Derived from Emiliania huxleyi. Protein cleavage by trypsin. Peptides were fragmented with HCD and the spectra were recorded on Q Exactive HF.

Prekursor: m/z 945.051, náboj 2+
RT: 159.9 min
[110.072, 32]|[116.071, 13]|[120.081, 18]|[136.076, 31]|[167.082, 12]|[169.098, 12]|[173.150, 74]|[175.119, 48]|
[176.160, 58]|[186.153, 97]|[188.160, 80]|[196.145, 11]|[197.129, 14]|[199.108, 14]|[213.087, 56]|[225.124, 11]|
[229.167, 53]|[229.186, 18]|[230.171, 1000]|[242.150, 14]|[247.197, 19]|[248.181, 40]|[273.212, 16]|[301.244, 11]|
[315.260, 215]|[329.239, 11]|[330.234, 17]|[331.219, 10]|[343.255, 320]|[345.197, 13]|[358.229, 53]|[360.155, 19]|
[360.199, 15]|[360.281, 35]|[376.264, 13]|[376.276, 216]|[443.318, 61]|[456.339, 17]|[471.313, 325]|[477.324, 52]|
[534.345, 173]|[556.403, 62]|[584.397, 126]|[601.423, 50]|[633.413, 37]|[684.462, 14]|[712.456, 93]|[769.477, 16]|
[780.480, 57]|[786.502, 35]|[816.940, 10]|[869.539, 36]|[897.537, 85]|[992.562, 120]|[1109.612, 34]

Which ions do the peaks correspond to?
376.276 (y1); 477.324 (y2); 534.345 (y3); 633.413 (y4); 780.480 (y5); 992.562 (y7); 343.255 (b1); 471.313 (b2); 584.397 (b3); 712.456 (b4); 769.477 (b5); 897.537 (b6); 1109.612 (b8); 315.260 (a1); 443.318 (a2); 556.403 (a3); 684.462 (a4); 869.539 (a6); 213.087 (int PD); 242.150 (int QL); 360.155 (int PDF); 120.081 (imm. F); 230.171 (tag ion)

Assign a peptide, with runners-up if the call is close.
{"(+229.16)-LQLQGQPDFVGTK(+229.16)": "99%"}

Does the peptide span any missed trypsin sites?
The peptide contains none.

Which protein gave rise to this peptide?
Mitochondrial carrier protein (EMIHUDRAFT_437063, R1BUP9), residues 48 to 60.